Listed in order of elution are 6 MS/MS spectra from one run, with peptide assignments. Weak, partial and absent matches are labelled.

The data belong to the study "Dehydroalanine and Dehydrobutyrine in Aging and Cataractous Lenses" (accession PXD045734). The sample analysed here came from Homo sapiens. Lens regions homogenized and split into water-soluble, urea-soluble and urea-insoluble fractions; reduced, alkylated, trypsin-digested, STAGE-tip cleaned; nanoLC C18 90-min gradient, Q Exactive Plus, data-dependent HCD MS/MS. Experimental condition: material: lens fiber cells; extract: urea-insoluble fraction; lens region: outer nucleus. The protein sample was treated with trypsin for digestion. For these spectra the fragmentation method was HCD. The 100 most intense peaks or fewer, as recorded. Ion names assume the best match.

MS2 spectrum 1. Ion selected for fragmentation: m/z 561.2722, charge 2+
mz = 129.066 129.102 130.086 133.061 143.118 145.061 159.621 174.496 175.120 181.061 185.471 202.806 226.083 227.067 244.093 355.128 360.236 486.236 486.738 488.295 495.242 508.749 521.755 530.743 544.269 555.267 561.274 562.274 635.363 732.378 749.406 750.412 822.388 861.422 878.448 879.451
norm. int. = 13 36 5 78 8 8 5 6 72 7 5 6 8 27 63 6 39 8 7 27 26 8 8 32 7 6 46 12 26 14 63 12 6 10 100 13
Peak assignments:
175.120 → y(1) +R
360.236 → y(3) +GK
488.295 → y(4) +Q
635.363 → y(5) +F
749.406 → y(6) +N
878.448 → y(7) +E
244.093 → b(2) +DQ
732.378 → y(6)-NH3
861.422 → y(7)-NH3
495.242 → y(8)-NH3 2+
226.083 → b(2)-H2O
227.067 → b(2)-NH3
355.128 → b(3)-H2O
561.274 → prec 2+
750.412 → y(6) isotope
879.451 → y(7) isotope
Possible peptides: {"DQENFQGKR": "firm, 99%"}

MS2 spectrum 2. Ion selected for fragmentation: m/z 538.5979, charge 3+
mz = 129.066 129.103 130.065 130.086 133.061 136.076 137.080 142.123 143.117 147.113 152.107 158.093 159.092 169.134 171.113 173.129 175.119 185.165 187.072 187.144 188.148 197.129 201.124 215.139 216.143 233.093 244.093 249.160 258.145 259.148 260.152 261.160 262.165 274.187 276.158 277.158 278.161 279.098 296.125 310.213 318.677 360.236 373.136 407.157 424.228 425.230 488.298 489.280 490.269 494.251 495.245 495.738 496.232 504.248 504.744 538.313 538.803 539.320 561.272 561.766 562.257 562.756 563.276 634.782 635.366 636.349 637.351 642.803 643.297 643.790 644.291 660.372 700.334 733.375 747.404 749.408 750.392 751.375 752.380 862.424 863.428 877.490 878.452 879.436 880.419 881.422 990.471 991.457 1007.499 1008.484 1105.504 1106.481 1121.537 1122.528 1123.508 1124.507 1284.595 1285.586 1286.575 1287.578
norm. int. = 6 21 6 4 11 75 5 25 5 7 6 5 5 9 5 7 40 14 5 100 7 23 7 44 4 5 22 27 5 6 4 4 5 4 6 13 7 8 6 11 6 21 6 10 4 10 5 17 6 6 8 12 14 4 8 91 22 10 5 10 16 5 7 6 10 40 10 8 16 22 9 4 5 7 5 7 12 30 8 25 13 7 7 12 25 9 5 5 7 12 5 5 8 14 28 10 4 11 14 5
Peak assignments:
175.119 → y(1) +R
360.236 → y(3) +GK
489.280 → y(4) +Q[Deamidated]
636.349 → y(5) +F
318.677 → y(5) 2+
751.375 → y(6) +N[Deamidated]
880.419 → y(7) +E
1008.484 → y(8) +Q
504.744 → y(8) 2+
1123.508 → y(9) +D
562.257 → y(9) 2+
1286.575 → y(10) +Y
643.790 → y(10) 2+
700.334 → y(11) 2+ +I
215.139 → b(2) +IT
158.093 → y(1)-NH3
990.471 → y(8)-H2O
991.457 → y(8)-NH3
495.738 → y(8)-H2O 2+
496.232 → y(8)-NH3 2+
1105.504 → y(9)-H2O
1106.481 → y(9)-NH3
634.782 → y(10)-H2O 2+
197.129 → b(2)-H2O
310.213 → b(3)-H2O
187.144 → a(2)
187.072 → internal Q[Deamidated]G
244.093 → internal DQ
249.160 → internal IY-CO
277.158 → internal IY
279.098 → internal YD
373.136 → internal DQE
407.157 → internal YDQ
136.076 → imm Y
137.080 → imm Y isotope
188.148 → a(2) isotope
216.143 → b(2) isotope
562.756 → y(9) 2+ isotope
637.351 → y(5) isotope
644.291 → y(10) 2+ isotope
752.380 → y(6) isotope
881.422 → y(7) isotope
1124.507 → y(9) isotope
1287.578 → y(10) isotope
Possible peptides: {"ITIYDQEN[Deamidated]FQ[Deamidated]GKR": "good, 85%", "ITIYDQ[Deamidated]ENFQ[Deamidated]GKR": "speculative, 10%"}
Localization is not certain.

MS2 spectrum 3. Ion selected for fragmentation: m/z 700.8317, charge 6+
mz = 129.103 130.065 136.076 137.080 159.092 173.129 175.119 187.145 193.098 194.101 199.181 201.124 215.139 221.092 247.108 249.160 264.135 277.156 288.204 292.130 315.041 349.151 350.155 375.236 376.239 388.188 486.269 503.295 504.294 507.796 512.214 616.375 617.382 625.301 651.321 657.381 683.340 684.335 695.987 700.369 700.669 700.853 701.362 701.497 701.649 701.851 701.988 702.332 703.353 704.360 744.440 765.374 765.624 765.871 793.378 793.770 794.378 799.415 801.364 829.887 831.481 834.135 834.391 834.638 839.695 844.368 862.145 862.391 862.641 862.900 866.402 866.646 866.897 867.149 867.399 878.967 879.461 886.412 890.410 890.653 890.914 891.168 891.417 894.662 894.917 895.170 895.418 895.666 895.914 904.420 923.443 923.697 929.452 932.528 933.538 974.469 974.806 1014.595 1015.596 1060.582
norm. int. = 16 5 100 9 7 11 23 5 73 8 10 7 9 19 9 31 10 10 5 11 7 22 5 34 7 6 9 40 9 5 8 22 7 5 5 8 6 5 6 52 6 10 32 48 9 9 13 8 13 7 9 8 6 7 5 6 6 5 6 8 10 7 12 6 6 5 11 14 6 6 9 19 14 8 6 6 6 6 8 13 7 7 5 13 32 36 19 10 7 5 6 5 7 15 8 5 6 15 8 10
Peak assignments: none
Possible peptides: unknown

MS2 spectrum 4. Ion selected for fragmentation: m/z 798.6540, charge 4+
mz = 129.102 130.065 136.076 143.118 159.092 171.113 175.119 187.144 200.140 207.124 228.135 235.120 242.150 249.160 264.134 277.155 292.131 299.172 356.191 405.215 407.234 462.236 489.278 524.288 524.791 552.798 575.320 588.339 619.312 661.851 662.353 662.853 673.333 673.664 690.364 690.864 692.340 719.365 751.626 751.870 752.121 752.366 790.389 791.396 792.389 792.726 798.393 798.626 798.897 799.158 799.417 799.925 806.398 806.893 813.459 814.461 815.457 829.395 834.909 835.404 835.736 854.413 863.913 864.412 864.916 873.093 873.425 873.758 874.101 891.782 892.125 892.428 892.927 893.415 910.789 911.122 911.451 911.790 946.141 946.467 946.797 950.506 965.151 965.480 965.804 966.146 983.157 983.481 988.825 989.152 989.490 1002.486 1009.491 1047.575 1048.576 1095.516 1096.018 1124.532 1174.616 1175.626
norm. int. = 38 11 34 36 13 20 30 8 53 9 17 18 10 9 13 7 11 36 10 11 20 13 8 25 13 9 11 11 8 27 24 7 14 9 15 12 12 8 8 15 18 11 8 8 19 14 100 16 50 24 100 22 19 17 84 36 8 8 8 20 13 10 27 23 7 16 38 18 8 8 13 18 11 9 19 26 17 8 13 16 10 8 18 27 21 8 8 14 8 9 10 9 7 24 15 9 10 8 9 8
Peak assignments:
175.119 → y(1) +R
489.278 → y(4) +QSV
588.339 → y(5) +V
813.459 → y(7) +PQ
407.234 → y(7) 2+
950.506 → y(8) +H
1047.575 → y(9) +P
524.288 → y(9) 2+
661.851 → y(12) 2+ +FGA
719.365 → y(13) 2+ +D
806.398 → y(15) 2+ +SS
863.913 → y(16) 2+ +D
1009.491 → y(18) 2+ +YK
673.333 → y(18) 3+
1095.516 → y(20) 2+ +GD
792.389 → y(21) 3+ +K[Carbamidomethyl]
835.404 → y(22) 3+ +E
873.093 → y(23) 3+ +L
910.789 → y(24) 3+ +L
965.151 → y(25) 3+ +Y
171.113 → b(2) +GL
299.172 → b(3) +Q
462.236 → b(4) +Y
575.320 → b(5) +L
1174.616 → b(10)
143.118 → a(2)
200.140 → internal QV-CO
207.124 → internal PH-CO
228.135 → internal QV
235.120 → internal PH
242.150 → internal LQ
249.160 → internal YL-CO
264.134 → internal QY-CO
277.155 → internal YL
292.131 → internal QY
356.191 → internal QVQ
405.215 → internal LQY
136.076 → imm Y
524.791 → y(9) 2+ isotope
662.353 → y(12) 2+ isotope
662.853 → y(12) 2+ 2nd isotope
673.664 → y(18) 3+ isotope
792.726 → y(21) 3+ isotope
806.893 → y(15) 2+ isotope
814.461 → y(7) isotope
815.457 → y(7) 2nd isotope
835.736 → y(22) 3+ isotope
864.412 → y(16) 2+ isotope
864.916 → y(16) 2+ 2nd isotope
873.425 → y(23) 3+ isotope
873.758 → y(23) 3+ 2nd isotope
911.122 → y(24) 3+ isotope
911.451 → y(24) 3+ 2nd isotope
911.790 → y(24) 3+ 3rd isotope
965.480 → y(25) 3+ isotope
1048.576 → y(9) isotope
1096.018 → y(20) 2+ isotope
1175.626 → b(10) isotope
Possible peptides: {"GLQYLLEK[Carbamidomethyl]GDYKDSSDFGAPHPQVQSVR": "tentative, 45%", "GLQYLLEKGD[Carbamidomethyl]YKDSSDFGAPHPQVQSVR": "speculative, 10%", "GLQYLLE[Carbamidomethyl]KGDYKDSSDFGAPHPQVQSVR": "speculative, 10%", "GLQYLLEKGDYK[Carbamidomethyl]DSSDFGAPHPQVQSVR": "speculative, 5%", "other": "speculative, 30%"}
Localization is not certain.

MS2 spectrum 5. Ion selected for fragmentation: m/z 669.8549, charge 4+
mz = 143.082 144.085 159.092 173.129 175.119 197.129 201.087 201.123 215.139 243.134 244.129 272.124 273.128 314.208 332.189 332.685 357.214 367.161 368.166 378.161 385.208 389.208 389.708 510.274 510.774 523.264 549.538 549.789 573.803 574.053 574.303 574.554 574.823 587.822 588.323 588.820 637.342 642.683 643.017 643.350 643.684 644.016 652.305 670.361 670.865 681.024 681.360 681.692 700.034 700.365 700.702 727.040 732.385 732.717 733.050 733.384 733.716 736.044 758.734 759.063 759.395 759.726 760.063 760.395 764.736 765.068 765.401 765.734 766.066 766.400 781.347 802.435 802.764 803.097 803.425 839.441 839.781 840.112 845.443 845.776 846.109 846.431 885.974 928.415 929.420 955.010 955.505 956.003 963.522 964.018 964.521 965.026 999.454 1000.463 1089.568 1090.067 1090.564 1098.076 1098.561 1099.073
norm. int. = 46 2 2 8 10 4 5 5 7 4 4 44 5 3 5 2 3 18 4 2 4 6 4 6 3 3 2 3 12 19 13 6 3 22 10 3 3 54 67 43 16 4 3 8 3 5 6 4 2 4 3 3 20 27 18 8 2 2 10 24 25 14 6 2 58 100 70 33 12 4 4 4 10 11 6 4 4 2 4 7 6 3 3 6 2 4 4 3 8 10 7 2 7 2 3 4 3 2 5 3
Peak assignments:
175.119 → y(1) +R
332.189 → y(5) 2+
389.208 → y(6) 2+ +N
510.274 → y(8) 2+ +LE
963.522 → y(15) 2+
642.683 → y(15) 3+
681.024 → y(16) 3+ +N[Deamidated]
700.034 → y(17) 3+ +G
1098.076 → y(18) 2+ +P
732.385 → y(18) 3+
764.736 → y(19) 3+ +P
802.435 → y(20) 3+ +L
845.443 → y(21) 3+ +E
143.082 → b(2) +AA
272.124 → b(3) +E
385.208 → b(4) +L
885.974 → b(16) 2+
955.010 → y(15)-NH3 2+
1089.568 → y(18)-NH3 2+
244.129 → a(3)
357.214 → a(4)
201.087 → internal AE
215.139 → internal EL-CO
243.134 → internal EL
367.161 → internal PPGN[Deamidated]
144.085 → b(2) isotope
273.128 → b(3) isotope
368.166 → internal PPGN[Deamidated] isotope
389.708 → y(6) 2+ isotope
510.774 → y(8) 2+ isotope
643.017 → y(15) 3+ isotope
643.350 → y(15) 3+ 2nd isotope
643.684 → y(15) 3+ 3rd isotope
681.360 → y(16) 3+ isotope
681.692 → y(16) 3+ 2nd isotope
700.365 → y(17) 3+ isotope
700.702 → y(17) 3+ 2nd isotope
732.717 → y(18) 3+ isotope
733.050 → y(18) 3+ 2nd isotope
733.384 → y(18) 3+ 3rd isotope
765.068 → y(19) 3+ isotope
765.401 → y(19) 3+ 2nd isotope
765.734 → y(19) 3+ 3rd isotope
802.764 → y(20) 3+ isotope
803.097 → y(20) 3+ 2nd isotope
803.425 → y(20) 3+ 3rd isotope
845.776 → y(21) 3+ isotope
846.109 → y(21) 3+ 2nd isotope
955.505 → y(15)-NH3 2+ isotope
956.003 → y(15)-NH3 2+ 2nd isotope
964.018 → y(15) 2+ isotope
964.521 → y(15) 2+ 2nd isotope
965.026 → y(15) 2+ 3rd isotope
1090.067 → y(18)-NH3 2+ isotope
1090.564 → y(18)-NH3 2+ 2nd isotope
Possible peptides: {"AAELPPGN[Deamidated]YRLVVFELENFQGRR": "good, 85%", "other": "speculative, 15%"}

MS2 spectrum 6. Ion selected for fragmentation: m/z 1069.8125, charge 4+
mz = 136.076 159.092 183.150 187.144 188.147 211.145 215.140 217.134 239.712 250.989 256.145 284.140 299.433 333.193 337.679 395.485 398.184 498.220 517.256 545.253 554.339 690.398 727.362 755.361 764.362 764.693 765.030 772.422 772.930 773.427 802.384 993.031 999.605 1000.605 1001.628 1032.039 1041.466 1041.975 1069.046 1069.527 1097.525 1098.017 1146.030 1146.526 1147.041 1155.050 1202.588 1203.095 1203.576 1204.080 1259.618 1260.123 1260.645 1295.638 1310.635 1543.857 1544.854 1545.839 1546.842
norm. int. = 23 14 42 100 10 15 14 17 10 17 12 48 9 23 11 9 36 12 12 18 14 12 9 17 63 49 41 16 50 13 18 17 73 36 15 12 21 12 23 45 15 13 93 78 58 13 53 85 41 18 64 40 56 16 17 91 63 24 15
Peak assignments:
333.193 → y(2) +WK
690.398 → y(5) +MLI
999.605 → y(8) +PLV
1543.857 → y(12)
772.422 → y(12) 2+
215.140 → b(2) +TI
755.361 → b(13)-NH3 2+
187.144 → a(2)
398.184 → internal PWN
545.253 → internal PWNF
554.339 → internal PLVML
136.076 → imm Y
159.092 → imm W
188.147 → a(2) isotope
772.930 → y(12) 2+ isotope
773.427 → y(12) 2+ 2nd isotope
1000.605 → y(8) isotope
1544.854 → y(12) isotope
Possible peptides: {"TIPIDGNFFTYTRHEPIGVC[Carbamidomethyl]GQIIPWNFPLVMLIWK via the M+3 peak": "speculative, 25%", "TIPIDGN[Deamidated]FFTYTRHEPIGVC[Carbamidomethyl]GQIIPWNFPLVMLIWK via the M+2 peak": "speculative, 25%", "TIPIDGNFFTYTRHEPIGVC[Carbamidomethyl]GQ[Deamidated]IIPWNFPLVMLIWK via the M+2 peak": "speculative, 5%", "other": "tentative, 45%"}
Deamidation and a 13C precursor both add about 1 Da.